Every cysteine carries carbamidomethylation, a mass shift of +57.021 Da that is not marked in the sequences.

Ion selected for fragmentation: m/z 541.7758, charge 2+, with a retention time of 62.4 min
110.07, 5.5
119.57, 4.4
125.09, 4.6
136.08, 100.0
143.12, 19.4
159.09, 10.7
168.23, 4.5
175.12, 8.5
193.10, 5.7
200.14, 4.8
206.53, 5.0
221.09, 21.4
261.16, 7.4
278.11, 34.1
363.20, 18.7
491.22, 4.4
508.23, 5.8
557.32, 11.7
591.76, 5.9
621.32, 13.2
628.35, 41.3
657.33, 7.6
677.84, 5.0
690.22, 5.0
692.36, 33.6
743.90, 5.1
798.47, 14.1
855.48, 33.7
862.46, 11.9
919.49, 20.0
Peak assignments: 136.08 = imm. Y | 628.35 = y5-CH4SO | 278.11 = b3 | 855.48 = y8-CH4SO | 692.36 = y5 | 221.09 = b2 | 919.49 = y8 | 621.32 = y4 | 862.46 = y7 | 557.32 = y4-CH4SO | 159.09 = imm. W | 175.12 = y1 | 508.23 = y3 | 193.10 = a2
Match: YGGIALM(ox)WR (strong, 90%); alternatively YGGIALMW(ox)R (very weak, 10%)
Too few site-determining ions to place the modification firmly.
Mods: oxidation on M7
Formula: C50H75N13O12S
Bond coverage: 7 of 8
Source protein: 6-phosphogluconate dehydrogenase, decarboxylating (PGD, P52209)
Position in protein: 355-363
Measured neutral mass: 1081.537 Da
Termini: one end was not made by the enzyme

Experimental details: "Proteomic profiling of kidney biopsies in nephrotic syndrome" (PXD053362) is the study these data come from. In terms of species, the sample is from Homo sapiens. Kidney biopsies from children and adults with idiopathic nephrotic syndrome, classified as minimal change disease or focal segmental glomerulosclerosis across three age groups, were laser-microdissected into glomeruli and tubulointerstitium and analysed by label-free proteomics. The aim was to find proteomic patterns related to histological pattern and age. Conditions of this sample: material: laser-microdissected kidney biopsy tissue (FFPE); clinical group: idiopathic nephrotic syndrome. The enzyme used for digestion was trypsin. Data were collected with HCD fragmentation on Orbitrap Exploris 480.